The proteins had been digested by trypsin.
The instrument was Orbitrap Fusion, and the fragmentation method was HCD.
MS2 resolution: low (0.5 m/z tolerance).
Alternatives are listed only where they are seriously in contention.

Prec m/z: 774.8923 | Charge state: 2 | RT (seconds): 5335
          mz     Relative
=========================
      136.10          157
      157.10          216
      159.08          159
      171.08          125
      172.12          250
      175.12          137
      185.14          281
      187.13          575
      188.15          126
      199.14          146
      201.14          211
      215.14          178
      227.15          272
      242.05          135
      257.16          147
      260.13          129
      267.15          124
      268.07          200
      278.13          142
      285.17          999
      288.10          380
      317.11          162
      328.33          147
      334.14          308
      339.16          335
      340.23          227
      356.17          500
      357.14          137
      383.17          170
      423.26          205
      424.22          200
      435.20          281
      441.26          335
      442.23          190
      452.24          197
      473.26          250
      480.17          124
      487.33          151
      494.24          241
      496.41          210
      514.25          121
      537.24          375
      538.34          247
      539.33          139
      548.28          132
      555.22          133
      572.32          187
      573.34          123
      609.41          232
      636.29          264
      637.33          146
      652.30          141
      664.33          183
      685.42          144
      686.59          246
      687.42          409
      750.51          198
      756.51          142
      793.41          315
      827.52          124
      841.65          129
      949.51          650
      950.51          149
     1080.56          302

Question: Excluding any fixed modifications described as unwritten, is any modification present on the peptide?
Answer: Negative.

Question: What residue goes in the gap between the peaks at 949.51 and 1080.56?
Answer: The gap comes to 131.05. The residue that fits is methionine (M), residue mass 131.04.

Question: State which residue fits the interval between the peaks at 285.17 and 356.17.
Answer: They sit 71.00 apart, and that matches alanine (A) (residue mass 71.04).

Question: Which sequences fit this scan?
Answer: NGLALMGVEAVSEMK (0.99)

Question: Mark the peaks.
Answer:
ion	m/z
b2	172.12
a3	257.16
y2-H2O	260.13
b3-H2O	267.15
b3-NH3	268.07
y2	278.13
b3	285.17
b4-NH3	339.16
b4	356.17
b4 M+1	357.14
b5-NH3	452.24
y4	494.24
a6	572.32
y6	664.33
b8	756.51
y7	793.41
y9	949.51
y9 M+1	950.51
y10	1080.56